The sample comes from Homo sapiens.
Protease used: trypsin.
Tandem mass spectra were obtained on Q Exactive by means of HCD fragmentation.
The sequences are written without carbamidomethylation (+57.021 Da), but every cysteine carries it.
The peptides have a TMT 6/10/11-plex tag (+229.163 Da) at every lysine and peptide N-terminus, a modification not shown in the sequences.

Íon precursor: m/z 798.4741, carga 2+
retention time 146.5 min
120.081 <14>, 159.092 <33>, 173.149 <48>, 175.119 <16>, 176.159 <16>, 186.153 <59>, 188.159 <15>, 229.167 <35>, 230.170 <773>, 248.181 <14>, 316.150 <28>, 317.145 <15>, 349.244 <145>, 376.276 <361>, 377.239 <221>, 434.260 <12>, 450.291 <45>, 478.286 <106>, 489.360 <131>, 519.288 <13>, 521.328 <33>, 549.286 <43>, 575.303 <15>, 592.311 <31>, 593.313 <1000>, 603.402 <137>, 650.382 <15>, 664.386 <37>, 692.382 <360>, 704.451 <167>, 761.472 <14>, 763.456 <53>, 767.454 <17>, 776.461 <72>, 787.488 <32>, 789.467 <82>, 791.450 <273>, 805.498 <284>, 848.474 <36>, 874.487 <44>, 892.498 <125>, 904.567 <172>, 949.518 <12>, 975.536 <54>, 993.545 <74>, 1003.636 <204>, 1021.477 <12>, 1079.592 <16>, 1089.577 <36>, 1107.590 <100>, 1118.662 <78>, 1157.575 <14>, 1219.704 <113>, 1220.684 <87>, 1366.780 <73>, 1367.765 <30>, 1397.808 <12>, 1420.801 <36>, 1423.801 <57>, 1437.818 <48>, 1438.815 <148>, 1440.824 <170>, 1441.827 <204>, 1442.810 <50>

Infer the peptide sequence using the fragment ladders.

The precursor is at m/z 798.4741, its charge is 2+, and its neutral mass is 1594.934 Da.

y series (read from the C-terminus; start 19.018, water plus a proton):
y1 376.276: +357.258 = K(+229.16)
y2 489.360: +113.084 = L/I
y3 603.402: +114.042 = N
y4 704.451: +101.049 = T
y5 805.498: +101.047 = T
y6 904.567: +99.069 = V
y7 1003.636: +99.069 = V
y8 1118.662: +115.026 = D
y9 1219.704: +101.042 = T
From: last y ion; to: whole peptide (MH+); difference: 376.24 = F with the terminal +229.16

b series read N-terminus first; origin at a proton (1.007):
b1 377.239: +376.232 = F with the terminal +229.16
b2 478.286: +101.047 = T
b3 593.313: +115.027 = D
b4 692.382: +99.069 = V
b5 791.450: +99.068 = V
b6 892.498: +101.048 = T
b7 993.545: +101.047 = T
b8 1107.590: +114.045 = N
b9 1220.684: +113.094 = L/I
Last b ion to whole peptide (MH+, less water): 357.25 = K(+229.16)

Spectrum assigned to FTDVVTTNLK (calc. 1594.934 Da). Note that the steps do not separate L from I.

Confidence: confident
Interpreted peaks: b_3 at 593.313; tag ion at 230.170; y_1 at 376.276; b_4 at 692.382; y_5 at 805.498; b_5 at 791.450; b_1 at 377.239; y_7 at 1003.636; y_6 at 904.567; y_4 at 704.451; a_1 at 349.244; y_3 at 603.402; y_2 at 489.360; b_6 at 892.498; y_9 at 1219.704; b_2 at 478.286; b_8 at 1107.590; b_9 at 1220.684; p-18(2+) at 789.467; y_8 at 1118.662; b_7 at 993.545; b_7-18 at 975.536; a_5 at 763.456; a_2 at 450.291; b_6-18 at 874.487; a_4 at 664.386; b_8-18 at 1089.577; y_5-18 at 787.488; int(TDV) at 316.150; a_8 at 1079.592; b_3-18 at 575.303; int(TTN) at 317.145; F immonium at 120.081